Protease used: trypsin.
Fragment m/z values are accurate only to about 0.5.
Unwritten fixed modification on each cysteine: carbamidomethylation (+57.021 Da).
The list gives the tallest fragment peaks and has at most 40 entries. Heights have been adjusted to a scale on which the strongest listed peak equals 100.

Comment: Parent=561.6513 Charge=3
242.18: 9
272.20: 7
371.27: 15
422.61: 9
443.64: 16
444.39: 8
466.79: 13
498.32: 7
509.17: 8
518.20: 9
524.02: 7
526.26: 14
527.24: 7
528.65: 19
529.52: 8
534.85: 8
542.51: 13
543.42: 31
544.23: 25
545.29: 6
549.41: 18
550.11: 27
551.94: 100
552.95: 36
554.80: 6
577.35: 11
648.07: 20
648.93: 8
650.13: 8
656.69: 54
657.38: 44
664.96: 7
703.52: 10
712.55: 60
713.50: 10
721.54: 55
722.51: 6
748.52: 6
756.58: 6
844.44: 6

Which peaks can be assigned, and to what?
272.20 -> y2+ +PR, 498.32 -> y4+ +LI, 844.44 -> y8+, 422.61 -> y8++, 721.54 -> y13++, 242.18 -> b2+ +LK, 371.27 -> b3+ +E, 648.07 -> y12-H2O++, 712.55 -> y13-H2O++, 656.69 -> y6+ or y12++

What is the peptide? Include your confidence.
{"LKEPEKNSTGTLIPR": "99%"}